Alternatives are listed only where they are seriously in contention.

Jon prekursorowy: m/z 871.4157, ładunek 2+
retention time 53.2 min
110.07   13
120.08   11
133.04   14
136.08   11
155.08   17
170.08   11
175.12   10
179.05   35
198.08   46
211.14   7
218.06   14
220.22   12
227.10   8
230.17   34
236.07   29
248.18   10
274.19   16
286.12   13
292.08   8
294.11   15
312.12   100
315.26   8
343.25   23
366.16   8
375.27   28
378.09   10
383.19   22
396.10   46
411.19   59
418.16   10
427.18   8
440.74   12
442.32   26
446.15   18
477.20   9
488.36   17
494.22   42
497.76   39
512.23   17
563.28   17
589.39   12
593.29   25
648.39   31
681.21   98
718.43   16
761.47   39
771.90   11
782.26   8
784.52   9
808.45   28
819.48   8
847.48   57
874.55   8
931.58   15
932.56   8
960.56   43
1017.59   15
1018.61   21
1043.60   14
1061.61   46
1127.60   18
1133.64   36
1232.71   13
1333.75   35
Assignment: (tmt)-IVFEEITPGMC(cam)GC(cam)
Confidence: very high
Could also be: none close
Modified residues: a TMT 6/10/11-plex tag on the N-terminus, carbamidomethylation on C11 and carbamidomethylation on C13 | Molecular formula: C72[13C]4H121N16[15N]O23S3 | Monoisotopic mass: 1740.8088 Da | Bonds covered: 10 of 12 | Protein match: Ribonucleoside triphosphate reductase (E8L03_16020, A0ABX6NJY1) | Residues: 676-688 | Protein's organism: Oceanidesulfovibrio marinus
Annotated peaks:
110.07   13 <?>
120.08   11 <imm. F>
133.04   14 <imm. C(cam)>
136.08   11 <?>
155.08   17 <?>
170.08   11 <?>
175.12   10 <?>
179.05   35 <y1>
198.08   46 <?>
211.14   7 <?>
218.06   14 <y2-18>
220.22   12 <?>
227.10   8 <?>
230.17   34 <whole tag>
236.07   29 <y2>
248.18   10 <?>
274.19   16 <?>
286.12   13 <internal PGM>
292.08   8 <?>
294.11   15 <?>
312.12   100 <?>
315.26   8 <a1>
343.25   23 <b1>
366.16   8 <?>
375.27   28 <?>
378.09   10 <y3-18>
383.19   22 <?>
396.10   46 <y3>
411.19   59 <?>
418.16   10 <?>
427.18   8 <?>
440.74   12 <?>
442.32   26 <b2>
446.15   18 <internal PGMC(cam)>
477.20   9 <?>
488.36   17 <?>
494.22   42 <?>
497.76   39 <?>
512.23   17 <?>
563.28   17 <?>
589.39   12 <b3>
593.29   25 <?>
648.39   31 <?>
681.21   98 <y6>
718.43   16 <b4>
761.47   39 <?>
771.90   11 <?>
782.26   8 <y7>
784.52   9 <?>
808.45   28 <?>
819.48   8 <a5>
847.48   57 <b5>
874.55   8 <?>
931.58   15 <?>
932.56   8 <a6>
960.56   43 <b6>
1017.59   15 <?>
1018.61   21 <?>
1043.60   14 <b7-18>
1061.61   46 <b7>
1127.60   18 <?>
1133.64   36 <?>
1232.71   13 <?>
1333.75   35 <?>

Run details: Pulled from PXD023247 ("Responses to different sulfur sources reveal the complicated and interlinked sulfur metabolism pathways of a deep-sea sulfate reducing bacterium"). The sample originates from Oceanidesulfovibrio marinus. Conditions of this sample: run type: fraction series; strain: CS1; material: cells. The peptides result from digestion with trypsin. Tandem mass spectra were obtained on Q Exactive Plus by means of HCD fragmentation.